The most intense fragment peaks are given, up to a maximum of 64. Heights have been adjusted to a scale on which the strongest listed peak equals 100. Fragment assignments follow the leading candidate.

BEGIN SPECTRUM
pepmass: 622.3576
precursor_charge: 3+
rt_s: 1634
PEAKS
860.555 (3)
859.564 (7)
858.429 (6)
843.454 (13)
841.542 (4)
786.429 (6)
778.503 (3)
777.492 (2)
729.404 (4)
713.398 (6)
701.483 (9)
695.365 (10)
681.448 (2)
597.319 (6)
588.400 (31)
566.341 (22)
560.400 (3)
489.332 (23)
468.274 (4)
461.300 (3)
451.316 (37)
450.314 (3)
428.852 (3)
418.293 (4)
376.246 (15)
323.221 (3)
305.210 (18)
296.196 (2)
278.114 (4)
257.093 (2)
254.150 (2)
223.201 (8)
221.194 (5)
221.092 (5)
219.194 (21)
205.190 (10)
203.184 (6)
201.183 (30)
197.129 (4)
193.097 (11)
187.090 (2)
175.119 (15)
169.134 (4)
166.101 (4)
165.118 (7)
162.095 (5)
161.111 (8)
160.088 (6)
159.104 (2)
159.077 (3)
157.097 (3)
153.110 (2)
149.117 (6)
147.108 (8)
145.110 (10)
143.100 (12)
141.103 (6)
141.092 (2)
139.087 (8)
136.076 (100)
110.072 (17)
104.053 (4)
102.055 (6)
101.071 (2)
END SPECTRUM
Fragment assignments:
ion	m/z
y1 +K[+304.2054]	451.316
y2 +D	566.341
y3 +Y	729.404
y4 +G	786.429
y5 +G	843.454
b1 +[+304.2054]-A	376.246
b2 +L	489.332
b3 +V	588.400
b4 +L	701.483
b6 +TG	859.564
b6-18	841.542
a3	560.400
internal TG	159.077
internal GY-28	193.097
internal GY	221.092
internal GYG	278.114
imm(Y)	136.076
intact tag	305.210
Best match: [+304.2054]-ALVLTGYGGYDK[+304.2054], probability 0.99
Mods: an iTRAQ 8-plex tag on the N-terminus and an iTRAQ 8-plex tag on K12 | Chemical formula: C72[13C]14H137N19[15N]2O24 | Precursor mass error: -2.5 ppm | Share of listed intensity explained: 52% | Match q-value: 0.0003 | Order taken from the database: T5-G6

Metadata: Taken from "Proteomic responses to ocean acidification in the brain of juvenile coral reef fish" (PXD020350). Source organism: Acanthochromis polyacanthus. Sample details: material: whole brain; time: juvenile, 5 weeks old; extract: protein, tryptic peptides, SCX fractionated; mixed channels: control and elevated CO2 (short-term, long-term, inter-generational) for sensitive and tolerant parental phenotypes. Peptides were produced with trypsin as the protease. Data were collected on Q Exactive HF.